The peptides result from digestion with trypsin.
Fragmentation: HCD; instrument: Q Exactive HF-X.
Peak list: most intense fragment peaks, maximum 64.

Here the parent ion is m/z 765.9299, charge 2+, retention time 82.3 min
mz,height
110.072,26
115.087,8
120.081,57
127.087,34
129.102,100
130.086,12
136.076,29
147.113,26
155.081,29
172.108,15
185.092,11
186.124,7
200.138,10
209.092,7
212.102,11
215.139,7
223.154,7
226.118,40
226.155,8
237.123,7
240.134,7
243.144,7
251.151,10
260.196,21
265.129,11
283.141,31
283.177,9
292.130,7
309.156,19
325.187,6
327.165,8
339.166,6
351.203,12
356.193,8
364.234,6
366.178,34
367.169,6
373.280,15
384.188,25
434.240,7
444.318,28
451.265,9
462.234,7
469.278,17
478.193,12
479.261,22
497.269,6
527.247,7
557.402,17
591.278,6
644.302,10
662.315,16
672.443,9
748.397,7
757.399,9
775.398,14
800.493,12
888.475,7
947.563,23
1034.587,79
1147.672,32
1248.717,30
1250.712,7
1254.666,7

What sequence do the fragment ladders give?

The precursor, m/z 765.9299 with charge state 2+, has neutral mass 1529.845 Da.

y ladder, read from the C-terminal end, beginning with water plus a proton (19.018):
y1 147.113: +128.095 = K
y2 260.196: +113.083 = L/I
y3 373.280: +113.084 = L/I
y4 444.318: +71.038 = A
y5 557.402: +113.084 = L/I
y7 800.493: +243.091 = a gap that may be D + Q, or E + N, or G + W (this step gives no order)
y8 947.563: +147.070 = F
y9 1034.587: +87.024 = S
y10 1147.672: +113.085 = L/I
y11 1248.717: +101.045 = T
Last y ion to MH+: 282.14 = an unresolved gap

We read the b series from the N-terminus, starting from a proton (1.007):
b2 155.081: +154.074 = a gap that may be G + P (this step gives no order)
b3 283.141: +128.060 = Q
b4 384.188: +101.047 = T
b5 497.269: +113.081 = L/I

These steps get as far as {154.074}QTLSF{243.091}LALLK, leaving the gaps open. Mass does not tell L from I, so L stands for either.

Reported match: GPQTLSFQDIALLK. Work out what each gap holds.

GP accounts for the 154.074 gap (calc. 154.074).
QD accounts for the 243.091 gap (calc. 243.086).
Calculated mass 1529.845 Da; observed 1529.845 Da.

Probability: 99%
Assigned peaks: 120.081: immonium F, 127.087: a2, 129.102: y1-H2O, 130.086: y1-NH3, 147.113: y1, 155.081: b2, 215.139: TL internal, 226.118: PQ internal, 260.196: y2, 265.129: b3-H2O, 283.141: b3, 309.156: PQT-H2O internal, 327.165: PQT internal, 356.193: a4, 366.178: b4-H2O, 373.280: y3, 384.188: b4, 444.318: y4, 469.278: a5, 478.193: SFQD internal, 479.261: b5-H2O, 497.269: b5, 557.402: y5, 800.493: y7, 947.563: y8, 1034.587: y9, 1147.672: y10, 1248.717: y11